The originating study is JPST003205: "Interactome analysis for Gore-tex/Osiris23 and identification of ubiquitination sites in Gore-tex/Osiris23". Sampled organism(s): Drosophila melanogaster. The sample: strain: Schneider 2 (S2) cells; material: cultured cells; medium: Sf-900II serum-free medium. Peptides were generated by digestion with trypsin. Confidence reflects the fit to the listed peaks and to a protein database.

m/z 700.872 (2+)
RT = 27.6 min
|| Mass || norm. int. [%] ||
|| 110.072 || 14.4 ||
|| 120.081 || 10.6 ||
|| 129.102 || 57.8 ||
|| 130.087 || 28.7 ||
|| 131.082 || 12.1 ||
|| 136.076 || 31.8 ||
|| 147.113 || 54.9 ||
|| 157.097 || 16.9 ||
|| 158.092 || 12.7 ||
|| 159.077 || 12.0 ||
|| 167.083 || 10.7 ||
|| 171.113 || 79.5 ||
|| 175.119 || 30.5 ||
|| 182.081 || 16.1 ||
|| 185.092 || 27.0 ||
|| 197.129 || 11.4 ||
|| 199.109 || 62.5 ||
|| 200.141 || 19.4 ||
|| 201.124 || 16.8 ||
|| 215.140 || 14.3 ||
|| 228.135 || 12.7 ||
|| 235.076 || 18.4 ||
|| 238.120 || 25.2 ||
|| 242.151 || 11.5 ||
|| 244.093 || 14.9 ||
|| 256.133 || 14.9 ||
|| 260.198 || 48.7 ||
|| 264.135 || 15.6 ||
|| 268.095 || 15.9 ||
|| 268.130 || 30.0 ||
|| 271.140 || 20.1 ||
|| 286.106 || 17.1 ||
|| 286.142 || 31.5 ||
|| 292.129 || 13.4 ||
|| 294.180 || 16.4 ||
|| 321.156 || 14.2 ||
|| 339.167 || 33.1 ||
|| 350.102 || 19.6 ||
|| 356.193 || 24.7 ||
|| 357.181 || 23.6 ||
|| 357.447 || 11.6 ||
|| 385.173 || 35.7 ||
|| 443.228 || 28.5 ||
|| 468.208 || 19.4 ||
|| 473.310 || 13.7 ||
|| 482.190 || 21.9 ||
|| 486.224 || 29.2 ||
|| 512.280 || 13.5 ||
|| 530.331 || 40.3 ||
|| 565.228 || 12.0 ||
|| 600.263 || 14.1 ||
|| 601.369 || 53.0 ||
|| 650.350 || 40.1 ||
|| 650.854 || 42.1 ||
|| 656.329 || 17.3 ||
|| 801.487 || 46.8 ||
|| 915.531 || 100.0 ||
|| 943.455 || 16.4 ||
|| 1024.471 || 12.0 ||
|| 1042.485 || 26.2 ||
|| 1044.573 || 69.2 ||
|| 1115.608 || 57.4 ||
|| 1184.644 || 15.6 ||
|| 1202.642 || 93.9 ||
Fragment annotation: 147.113 = y1 +K; 260.198 = y2 +L; 473.310 = y4 +NV; 530.331 = y5 +G; 601.369 = y6 +A; 801.487 = y8 +VT; 915.531 = y9 +N; 1044.573 = y10 +E; 1115.608 = y11 +A; 1202.642 = y12 +S; 650.350 = y13^2 +P; 199.109 = b2 +TP; 286.142 = b3 +S; 357.181 = b4 +A; 486.224 = b5 +E; 600.263 = b6 +N; 1042.485 = b11; 129.102 = y1-18; 130.087 = y1-17; 268.130 = b3-18; 339.167 = b4-18; 468.208 = b5-18; 1024.471 = b11-18; 171.113 = a2; 131.082 = internal-SA-28; 157.097 = internal-PS-28; 159.077 = internal-SA; 167.083 = internal-PS-18; 185.092 = internal-PS; 201.124 = internal-VT; 244.093 = internal-EN; 271.140 = internal-GNV; 385.173 = internal-PSAE; 650.854 = y13^2 iso1
Suggested sequence: TPSAENVTAGNVLK (99%)
Theoretical neutral mass: 1399.7307 Da | Precursor neutral mass: 1399.729 Da